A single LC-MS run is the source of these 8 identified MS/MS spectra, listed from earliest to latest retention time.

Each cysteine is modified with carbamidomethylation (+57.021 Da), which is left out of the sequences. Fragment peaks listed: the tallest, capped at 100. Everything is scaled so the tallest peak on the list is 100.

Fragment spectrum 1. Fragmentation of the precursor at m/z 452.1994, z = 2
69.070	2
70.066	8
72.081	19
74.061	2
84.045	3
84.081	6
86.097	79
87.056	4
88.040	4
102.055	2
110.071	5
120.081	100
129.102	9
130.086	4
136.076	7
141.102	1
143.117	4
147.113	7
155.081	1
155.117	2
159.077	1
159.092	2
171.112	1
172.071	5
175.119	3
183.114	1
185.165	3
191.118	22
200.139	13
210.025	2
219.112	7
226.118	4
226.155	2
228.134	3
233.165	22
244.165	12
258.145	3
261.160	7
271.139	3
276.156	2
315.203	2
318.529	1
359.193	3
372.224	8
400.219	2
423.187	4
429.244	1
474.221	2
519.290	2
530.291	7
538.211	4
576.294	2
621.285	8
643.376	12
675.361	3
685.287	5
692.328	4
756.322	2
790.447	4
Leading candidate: FAFDM[Oxidation]EK
Confidence: 0.99
Elemental formula: C41H58N8O13S; Stretches of unproven order: none
Fragment matches: 120.081 (imm. F), 191.118 (a2), 129.102 (y1-18), 621.285 (y5-64), 147.113 (y1), 219.112 (b2), 84.081 (imm. K-17), 685.287 (y5), 130.086 (y1-17), 88.040 (imm. D), 423.187 (y3), 538.211 (y4), 692.328 (y6-64), 359.193 (y3-64), 84.045 (imm. E-18), 258.145 (y2-18), 102.055 (imm. E), 756.322 (y6), 276.156 (y2), 474.221 (y4-64)

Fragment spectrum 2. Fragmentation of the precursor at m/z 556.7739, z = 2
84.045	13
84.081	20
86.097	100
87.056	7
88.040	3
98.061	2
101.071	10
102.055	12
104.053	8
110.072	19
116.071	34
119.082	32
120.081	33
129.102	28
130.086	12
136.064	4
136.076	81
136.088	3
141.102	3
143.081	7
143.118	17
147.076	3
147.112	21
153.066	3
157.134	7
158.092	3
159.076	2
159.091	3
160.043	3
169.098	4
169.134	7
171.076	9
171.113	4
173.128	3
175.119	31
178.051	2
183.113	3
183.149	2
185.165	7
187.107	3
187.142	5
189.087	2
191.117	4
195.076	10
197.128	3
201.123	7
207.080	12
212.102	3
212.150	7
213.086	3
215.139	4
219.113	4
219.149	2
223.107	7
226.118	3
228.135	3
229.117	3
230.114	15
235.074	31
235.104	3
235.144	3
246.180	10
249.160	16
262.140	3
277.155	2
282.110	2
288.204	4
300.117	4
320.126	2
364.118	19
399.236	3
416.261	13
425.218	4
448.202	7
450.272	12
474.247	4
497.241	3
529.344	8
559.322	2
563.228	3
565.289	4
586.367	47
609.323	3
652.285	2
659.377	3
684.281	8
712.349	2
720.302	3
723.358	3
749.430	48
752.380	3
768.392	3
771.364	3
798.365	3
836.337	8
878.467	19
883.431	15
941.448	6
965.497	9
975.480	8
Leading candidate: M[Oxidation]SEYGLQLR
Confidence: 0.99
Elemental formula: C47H77N13O16S; Stretches of unproven order: none
Fragment matches: 86.097 (imm. L/I), 136.076 (imm. Y), 749.430 (y6), 586.367 (y5), 235.074 (b2), 175.119 (y1), 878.467 (y7), 364.118 (b3), 143.118 (int GL-28), 416.261 (y3), 84.045 (imm. E-18), 102.055 (imm. E), 207.080 (a2), 101.071 (imm. Q), 965.497 (y8), 171.076 (b2-64), 529.344 (y4), 104.053 (imm. M), 474.247 (y8-18^2+), 171.113 (int GL), 288.204 (y2), 300.117 (b3-64), 158.092 (y1-17), 399.236 (y3-17)

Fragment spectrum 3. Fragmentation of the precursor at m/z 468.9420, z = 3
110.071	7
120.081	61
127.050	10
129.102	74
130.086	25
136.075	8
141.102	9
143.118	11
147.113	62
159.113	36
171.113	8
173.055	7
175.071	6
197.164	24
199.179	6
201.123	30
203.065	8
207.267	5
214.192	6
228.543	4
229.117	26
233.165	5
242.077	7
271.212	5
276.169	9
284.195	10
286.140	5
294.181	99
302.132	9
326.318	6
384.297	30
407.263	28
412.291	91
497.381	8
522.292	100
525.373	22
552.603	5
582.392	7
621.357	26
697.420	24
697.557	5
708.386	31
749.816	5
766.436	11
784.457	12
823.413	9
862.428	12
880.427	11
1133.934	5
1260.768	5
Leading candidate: KLGLLGDSVDIFK
Confidence: 0.99
Elemental formula: C65H109N15O19; Stretches of unproven order: K1-L4
Fragment matches: 522.292 (y4), 294.181 (y2), 412.291 (b4), 129.102 (y1-18), 147.113 (y1), 120.081 (imm. F), 708.386 (y6), 384.297 (a4), 201.123 (int DI-28), 407.263 (y3), 621.357 (y5), 229.117 (int DI), 130.086 (y1-17), 697.420 (b7), 525.373 (b5), 784.457 (b8), 862.428 (y8-18), 143.118 (int LG-28), 766.436 (b8-18), 880.427 (y8), 284.195 (int LGL), 141.102 (b3-18^2+), 823.413 (y7), 302.132 (int DSV), 276.169 (y2-18), 171.113 (int LG), 497.381 (a5), 203.065 (int DS), 173.055 (int GD), 582.392 (b6), 175.071 (int DS-28), 214.192 (a2), 271.212 (a3), 286.140 (int LGD)

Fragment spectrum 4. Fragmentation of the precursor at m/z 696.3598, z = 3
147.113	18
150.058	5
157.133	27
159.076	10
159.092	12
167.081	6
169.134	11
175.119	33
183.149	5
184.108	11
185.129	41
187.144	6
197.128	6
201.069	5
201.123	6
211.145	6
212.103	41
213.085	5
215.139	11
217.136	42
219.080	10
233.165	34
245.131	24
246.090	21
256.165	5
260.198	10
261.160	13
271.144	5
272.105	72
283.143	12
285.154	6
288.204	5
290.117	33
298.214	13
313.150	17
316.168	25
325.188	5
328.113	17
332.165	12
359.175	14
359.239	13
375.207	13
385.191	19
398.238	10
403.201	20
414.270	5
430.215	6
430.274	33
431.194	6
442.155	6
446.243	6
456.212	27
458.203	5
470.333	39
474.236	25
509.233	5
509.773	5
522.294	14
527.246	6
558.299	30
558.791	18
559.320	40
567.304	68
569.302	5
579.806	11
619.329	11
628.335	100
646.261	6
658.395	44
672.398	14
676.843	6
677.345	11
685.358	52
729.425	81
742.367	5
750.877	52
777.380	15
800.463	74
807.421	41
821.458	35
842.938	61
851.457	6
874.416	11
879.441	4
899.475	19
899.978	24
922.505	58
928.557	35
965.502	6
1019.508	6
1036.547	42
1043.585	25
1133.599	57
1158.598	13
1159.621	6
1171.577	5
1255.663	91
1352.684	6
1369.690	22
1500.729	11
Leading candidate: ASMLAIMNPDDKAGLEAALR
Confidence: 0.99
Elemental formula: C88H151N25O29S2; Stretches of unproven order: A1-S2
Fragment matches: 628.335 (y12^2+), 1255.663 (y12), 729.425 (y7), 800.463 (y8), 272.105 (b3-18), 842.938 (y16^2+), 750.877 (y14^2+), 685.358 (y13^2+), 217.136 (int ML-28), 185.129 (int LA), 807.421 (y15^2+), 212.103 (int NP), 559.320 (y5), 928.557 (y9), 290.117 (b3), 430.274 (y4), 175.119 (y1), 157.133 (int LA-28), 474.236 (b5), 1043.585 (y10), 316.168 (int MLA), 245.131 (int ML), 899.978 (y17^2+ M+1), 246.090 (int MN), 403.201 (b4), 385.191 (b4-18), 899.475 (y17^2+), 328.113 (int PDD), 672.398 (y6), 522.294 (y10^2+), 359.175 (int IMN), 375.207 (a4), 1158.598 (y11), 359.239 (y3), 298.214 (int LAI), 332.165 (int SML), 579.806 (y11^2+), 619.329 (y12-18^2+), 184.108 (int NP-28), 219.080 (int SM), 159.076 (b2), 676.843 (y13-17^2+), 442.155 (int NPDD), 430.215 (int AIMN), 1352.684 (y13-17), 446.243 (a5), 527.246 (int PDDKA), 213.085 (int PD), 742.367 (y14-17^2+), 201.069 (int SM-18), 288.204 (y2), 256.165 (int AAL)

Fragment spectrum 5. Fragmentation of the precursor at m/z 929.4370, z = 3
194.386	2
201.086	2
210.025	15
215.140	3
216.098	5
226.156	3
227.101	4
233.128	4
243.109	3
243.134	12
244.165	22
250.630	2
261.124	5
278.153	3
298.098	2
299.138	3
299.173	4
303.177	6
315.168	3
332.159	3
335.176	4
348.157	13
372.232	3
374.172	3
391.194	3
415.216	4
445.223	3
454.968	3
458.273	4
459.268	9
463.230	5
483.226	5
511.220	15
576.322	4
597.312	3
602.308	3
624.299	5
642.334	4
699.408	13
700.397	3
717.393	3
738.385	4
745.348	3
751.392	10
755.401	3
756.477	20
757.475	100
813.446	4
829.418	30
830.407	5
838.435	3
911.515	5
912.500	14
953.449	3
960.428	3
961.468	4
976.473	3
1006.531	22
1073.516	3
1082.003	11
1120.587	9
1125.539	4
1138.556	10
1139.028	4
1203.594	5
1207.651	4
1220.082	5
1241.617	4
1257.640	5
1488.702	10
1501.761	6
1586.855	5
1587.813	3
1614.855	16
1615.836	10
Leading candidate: SPYYINQADFVACHNPAYVIQGMK
Confidence: 0.99
Elemental formula: C126H184N32O36S2; Stretches of unproven order: S1-Y3, N6-V11, A12-C13, P16-A17, Y18-V19, M23-K24
Fragment matches: 1006.531 (y9), 511.220 (b4), 348.157 (b3), 1082.003 (y19^2+), 1138.556 (y20^2+), 1488.702 (y13), 1120.587 (y10), 1257.640 (y11), 624.299 (b5), 483.226 (a4), 1220.082 (y21^2+), 463.230 (y4), 261.124 (y2-17), 335.176 (y3), 576.322 (y5), 299.173 (int IQG), 1073.516 (y19-17^2+), 332.159 (int PAY), 838.435 (y7), 278.153 (y2), 445.223 (y4-18)

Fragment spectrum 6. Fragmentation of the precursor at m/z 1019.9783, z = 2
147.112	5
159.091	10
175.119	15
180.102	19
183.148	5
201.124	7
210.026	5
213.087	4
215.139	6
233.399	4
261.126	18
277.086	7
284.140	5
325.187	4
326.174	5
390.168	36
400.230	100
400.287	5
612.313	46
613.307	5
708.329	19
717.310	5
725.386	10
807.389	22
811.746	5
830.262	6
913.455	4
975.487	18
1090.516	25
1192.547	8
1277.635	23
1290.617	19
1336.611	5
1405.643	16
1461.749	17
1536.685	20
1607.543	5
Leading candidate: IM[Oxidation]ELMDTVDSYIPDPQR
Confidence: 0.99
Elemental formula: C87H139N21O31S2; Stretches of unproven order: I1-M2, T7-V8, S10-Y11, P13-D14, P15-Q16
Fragment matches: 400.230 (y3), 612.313 (y5), 390.168 (b3), 1090.516 (y9), 1536.685 (y13), 1290.617 (y11), 261.126 (b2), 975.487 (y8), 1405.643 (y12), 175.119 (y1), 725.386 (y6), 201.124 (int TV), 277.086 (int M[Oxidation]E), 213.087 (int PD)

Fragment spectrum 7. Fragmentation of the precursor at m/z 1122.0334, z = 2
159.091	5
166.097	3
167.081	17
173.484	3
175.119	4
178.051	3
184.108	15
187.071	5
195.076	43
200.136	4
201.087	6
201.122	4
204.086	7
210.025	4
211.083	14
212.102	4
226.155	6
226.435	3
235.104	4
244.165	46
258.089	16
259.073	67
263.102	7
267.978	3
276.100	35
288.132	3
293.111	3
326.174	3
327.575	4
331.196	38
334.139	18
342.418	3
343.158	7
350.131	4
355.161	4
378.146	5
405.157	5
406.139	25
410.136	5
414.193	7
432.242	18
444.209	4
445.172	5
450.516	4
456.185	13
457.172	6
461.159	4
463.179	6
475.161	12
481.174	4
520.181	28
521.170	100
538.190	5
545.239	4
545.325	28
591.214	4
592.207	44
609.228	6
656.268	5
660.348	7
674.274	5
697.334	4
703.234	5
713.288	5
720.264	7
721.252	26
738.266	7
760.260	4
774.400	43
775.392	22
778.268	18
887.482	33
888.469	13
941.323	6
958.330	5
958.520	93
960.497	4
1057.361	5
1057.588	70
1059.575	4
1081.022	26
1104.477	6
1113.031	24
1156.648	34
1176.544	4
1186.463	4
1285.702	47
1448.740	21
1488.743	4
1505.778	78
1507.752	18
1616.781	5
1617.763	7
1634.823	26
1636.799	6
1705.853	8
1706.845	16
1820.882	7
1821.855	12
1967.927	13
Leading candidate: QM[Oxidation]FDAEGYEVVAINDLTSPK
Confidence: 0.99
Elemental formula: C98H151N23O35S; Stretches of unproven order: Q1-M2, P19-K20
Fragment matches: 521.170 (b4-17), 958.520 (y9), 1505.778 (y14), 1057.588 (y10), 259.073 (b2-17), 1285.702 (y12), 244.165 (y2), 592.207 (b5-17), 774.400 (y7), 331.196 (y3), 276.100 (b2), 1156.648 (y11), 887.482 (y8), 520.181 (b4-18), 545.325 (y5), 721.252 (b6-17), 1634.823 (y15), 406.139 (b3-17), 1113.031 (parent-18^2+), 1448.740 (y13), 334.139 (int FDA), 432.242 (y4), 778.268 (b7-17), 1706.845 (y16 M+1), 258.089 (b2-18), 1967.927 (y18), 1705.853 (y16), 660.348 (y6), 720.264 (b6-18), 1820.882 (y17), 263.102 (int FD), 738.266 (b6), 414.193 (int AIND), 1617.763 (y15-17), 343.158 (int IND), 226.155 (y2-18), 201.087 (int AE), 941.323 (b8-17), 463.179 (int FDAE), 609.228 (b5), 410.136 (int M[Oxidation]FD), 405.157 (b3-18), 538.190 (b4), 674.274 (b6-64), 187.071 (int DA), 1616.781 (y15-18), 212.102 (b2-64), 481.174 (int M[Oxidation]FDA), 444.209 (int NDLT), 1186.463 (b10), 350.131 (int EGY), 591.214 (b5-18), 1488.743 (y14-17), 293.111 (int YE)

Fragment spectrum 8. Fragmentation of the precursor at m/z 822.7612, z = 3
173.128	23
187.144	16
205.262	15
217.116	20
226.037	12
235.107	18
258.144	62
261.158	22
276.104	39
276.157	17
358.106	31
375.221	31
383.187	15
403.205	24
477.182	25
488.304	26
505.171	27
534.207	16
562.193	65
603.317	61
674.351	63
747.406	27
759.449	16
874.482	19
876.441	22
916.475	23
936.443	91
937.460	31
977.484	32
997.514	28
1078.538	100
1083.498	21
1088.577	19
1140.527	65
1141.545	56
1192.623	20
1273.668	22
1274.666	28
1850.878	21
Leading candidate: VALENAASIAGMFLTTECVIVEK
Confidence: 0.90
Elemental formula: C108H180N26O35S2; Stretches of unproven order: V1-G11, M12-L14, C18-V19, E22-K23
Fragment matches: 1078.538 (y9), 258.144 (y2-18), 977.484 (y8), 375.221 (y3), 997.514 (b11), 747.406 (y6), 488.304 (y4), 876.441 (y7), 1083.498 (y20-17^2+), 276.157 (y2)

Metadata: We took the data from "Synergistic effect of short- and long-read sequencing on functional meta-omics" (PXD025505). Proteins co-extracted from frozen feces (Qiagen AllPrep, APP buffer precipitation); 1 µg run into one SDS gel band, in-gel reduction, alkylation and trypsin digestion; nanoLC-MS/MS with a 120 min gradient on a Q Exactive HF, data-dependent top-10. Proteins were digested with trypsin. MS instrument: Q Exactive HF.